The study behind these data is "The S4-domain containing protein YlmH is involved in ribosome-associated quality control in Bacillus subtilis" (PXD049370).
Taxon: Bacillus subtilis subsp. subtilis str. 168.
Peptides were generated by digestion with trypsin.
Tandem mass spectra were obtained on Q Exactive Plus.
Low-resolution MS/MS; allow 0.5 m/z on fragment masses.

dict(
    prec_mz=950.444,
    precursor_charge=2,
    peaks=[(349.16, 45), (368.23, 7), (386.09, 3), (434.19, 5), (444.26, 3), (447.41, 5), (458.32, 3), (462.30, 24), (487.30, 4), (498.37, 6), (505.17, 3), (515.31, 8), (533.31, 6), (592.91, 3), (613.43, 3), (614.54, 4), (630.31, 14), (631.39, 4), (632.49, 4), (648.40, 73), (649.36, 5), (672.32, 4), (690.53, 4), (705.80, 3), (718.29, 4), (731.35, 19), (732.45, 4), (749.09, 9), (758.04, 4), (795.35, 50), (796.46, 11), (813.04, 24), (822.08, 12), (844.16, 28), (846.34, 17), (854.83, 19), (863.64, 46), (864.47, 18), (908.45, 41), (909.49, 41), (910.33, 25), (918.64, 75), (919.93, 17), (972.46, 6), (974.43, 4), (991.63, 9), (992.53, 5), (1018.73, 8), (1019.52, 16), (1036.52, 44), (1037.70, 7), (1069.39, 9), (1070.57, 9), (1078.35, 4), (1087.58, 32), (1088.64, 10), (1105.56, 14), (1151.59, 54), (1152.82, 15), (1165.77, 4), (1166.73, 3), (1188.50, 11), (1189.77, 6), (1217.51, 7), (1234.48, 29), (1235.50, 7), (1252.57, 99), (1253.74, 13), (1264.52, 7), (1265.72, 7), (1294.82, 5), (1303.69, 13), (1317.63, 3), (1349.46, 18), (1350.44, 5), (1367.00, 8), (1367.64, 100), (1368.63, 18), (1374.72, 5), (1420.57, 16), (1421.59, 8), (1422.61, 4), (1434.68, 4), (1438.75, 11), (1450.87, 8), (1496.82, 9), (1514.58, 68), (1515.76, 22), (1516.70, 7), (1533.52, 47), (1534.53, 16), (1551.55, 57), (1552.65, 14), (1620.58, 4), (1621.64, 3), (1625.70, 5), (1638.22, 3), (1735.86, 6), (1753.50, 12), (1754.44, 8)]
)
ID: VGTQFDTDQLM[Oxidation]WISDK
Certainty: 99%
Also possible: n/a
PTMs: oxidation on M11
Chemical formula: C83H126N20O29S
Monoisotopic mass: 1898.8720 Da
Intensity explained: 57%
Bonds covered: 10 of 15
From protein: Methyl-accepting chemotaxis protein McpC (mcpC, P54576)
Observed mass: 1898.873 Da
Annotated peaks: y3 (349.16), y4 (462.30), y6 (795.35), y7 (908.45), y8 (1036.52), y9 (1151.59), y10 (1252.57), y11 (1367.64), y12 (1514.58), y12++ (758.04), y13++ (822.08), b4 (386.09), b5 (533.31), b10 (1105.56), b12 (1438.75), y4-H2O (444.26), y8-NH3 (1019.52), y12-H2O++ (749.09), y13-NH3 (1625.70), y13-H2O++ (813.04), b4-H2O (368.23), b5-H2O (515.31), b7-H2O (731.35), b8-H2O (846.34), b9-H2O (974.43), b10-H2O (1087.58), b11-H2O (1234.48), b12-H2O (1420.57), b15-H2O (1735.86), b6-H2O or y5-H2O (630.31), y5 or b6 (648.40), y6 iso1 (796.46), y8 iso1 (1037.70), b10-H2O iso1 (1088.64), y10 iso1 (1253.74), y11 iso1 (1368.63), y12 iso1 (1515.76)